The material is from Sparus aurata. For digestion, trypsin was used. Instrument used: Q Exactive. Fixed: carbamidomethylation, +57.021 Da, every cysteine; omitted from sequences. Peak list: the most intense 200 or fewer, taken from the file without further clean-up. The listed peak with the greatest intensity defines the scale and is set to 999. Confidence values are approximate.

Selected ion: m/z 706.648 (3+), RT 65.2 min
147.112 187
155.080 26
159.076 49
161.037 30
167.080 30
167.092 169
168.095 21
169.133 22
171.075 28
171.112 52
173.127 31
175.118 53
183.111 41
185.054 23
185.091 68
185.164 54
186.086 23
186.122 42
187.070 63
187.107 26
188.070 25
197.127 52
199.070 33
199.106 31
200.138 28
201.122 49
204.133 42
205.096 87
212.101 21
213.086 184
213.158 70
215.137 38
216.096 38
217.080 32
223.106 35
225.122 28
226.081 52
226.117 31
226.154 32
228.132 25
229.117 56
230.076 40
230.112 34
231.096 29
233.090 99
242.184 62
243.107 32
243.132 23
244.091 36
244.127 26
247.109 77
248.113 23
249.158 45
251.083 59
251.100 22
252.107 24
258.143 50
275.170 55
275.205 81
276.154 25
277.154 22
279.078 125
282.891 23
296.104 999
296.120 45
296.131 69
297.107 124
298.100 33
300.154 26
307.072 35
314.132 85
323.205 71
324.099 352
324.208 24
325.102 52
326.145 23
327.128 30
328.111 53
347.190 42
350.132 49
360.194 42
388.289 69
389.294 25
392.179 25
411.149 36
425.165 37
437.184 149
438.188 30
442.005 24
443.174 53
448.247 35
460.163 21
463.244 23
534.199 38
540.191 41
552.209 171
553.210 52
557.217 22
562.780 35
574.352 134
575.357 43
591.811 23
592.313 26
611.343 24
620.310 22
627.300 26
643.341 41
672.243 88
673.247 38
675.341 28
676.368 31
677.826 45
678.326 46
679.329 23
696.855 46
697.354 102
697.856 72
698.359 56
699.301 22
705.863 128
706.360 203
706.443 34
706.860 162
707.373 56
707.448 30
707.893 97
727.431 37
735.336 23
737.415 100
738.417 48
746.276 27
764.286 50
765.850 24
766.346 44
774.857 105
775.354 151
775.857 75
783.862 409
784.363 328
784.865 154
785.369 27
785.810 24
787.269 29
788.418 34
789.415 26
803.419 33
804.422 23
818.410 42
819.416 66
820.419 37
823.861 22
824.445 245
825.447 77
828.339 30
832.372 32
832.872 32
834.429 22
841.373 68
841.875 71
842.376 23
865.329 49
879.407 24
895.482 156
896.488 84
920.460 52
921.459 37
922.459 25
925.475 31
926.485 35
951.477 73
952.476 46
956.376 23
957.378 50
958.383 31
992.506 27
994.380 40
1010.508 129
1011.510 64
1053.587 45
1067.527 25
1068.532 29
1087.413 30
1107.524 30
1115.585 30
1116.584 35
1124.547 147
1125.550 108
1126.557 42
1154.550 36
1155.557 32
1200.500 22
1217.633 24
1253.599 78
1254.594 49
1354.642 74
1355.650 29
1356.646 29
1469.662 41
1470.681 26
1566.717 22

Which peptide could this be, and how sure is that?
CYLDPDTENDASYGELKK (99%)

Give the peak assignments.
147.112 → y1
159.076 → int. AS
185.091 → int. DP-CO
187.070 → int. DA
199.070 → int. DT-H2O
201.122 → int. LD-CO
213.086 → int. DP
215.137 → int. EL-CO
216.096 → int. EN-CO
217.080 → int. DT
223.106 → int. SY-CO
225.122 → int. EL-H2O
226.081 → int. EN-H2O
229.117 → int. LD
230.076 → int. ND
231.096 → int. TE
233.090 → int. SY-H2O
242.184 → int. LK
243.132 → int. EL
244.091 → int. EN
249.158 → int. YL-CO
251.100 → int. SY
275.205 → y2
277.154 → int. YL
296.104 → a2
296.120 → int. PDT-H2O
297.107 → a2 13C
300.154 → int. GEL
314.132 → int. PDT
324.099 → b2
325.102 → b2 13C
328.111 → int. DPD
350.132 → int. YGE
388.289 → y3
389.294 → y3 13C
392.179 → int. YLD
437.184 → b3
438.188 → b3 13C
443.174 → int. PDTE
448.247 → y8++
460.163 → int. DTEN
534.199 → b4-H2O
552.209 → b4
553.210 → b4 13C
557.217 → int. PDTEN
562.780 → y10++
574.352 → y5
575.357 → y5 13C
627.300 → y11++
672.243 → int. PDTEND
673.247 → int. PDTEND 13C
677.826 → y12++
678.326 → y12++ 13C
735.336 → y13++
737.415 → y6
738.417 → y6 13C
746.276 → b6-H2O
764.286 → b6
774.857 → y14-H2O++
775.354 → y14-NH3++
775.857 → y14-NH3++ 13C
783.862 → y14++
784.363 → y14++ 13C
784.865 → y14++ 13C2
785.369 → y14++ 13C3
824.445 → y7
825.447 → y7 13C
832.372 → y15-H2O++
832.872 → y15-H2O++ 13C
841.373 → y15++
841.875 → y15++ 13C
842.376 → y15++ 13C2
865.329 → b7
895.482 → y8
896.488 → y8 13C
992.506 → y9-H2O
994.380 → b8
1010.508 → y9
1011.510 → y9 13C
1107.524 → y10-NH3
1124.547 → y10
1125.550 → y10 13C
1126.557 → y10 13C2
1253.599 → y11
1254.594 → y11 13C
1354.642 → y12
1355.650 → y12 13C
1356.646 → y12 13C2
1469.662 → y13
1566.717 → y14

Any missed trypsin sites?
The sequence shows 1: after K17.

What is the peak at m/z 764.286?
At m/z 764.286: b6, corresponding to the first 6 residues (CYLDPD), charge 1+.

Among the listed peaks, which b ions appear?
b2, b3, b4, b6, b7 and b8.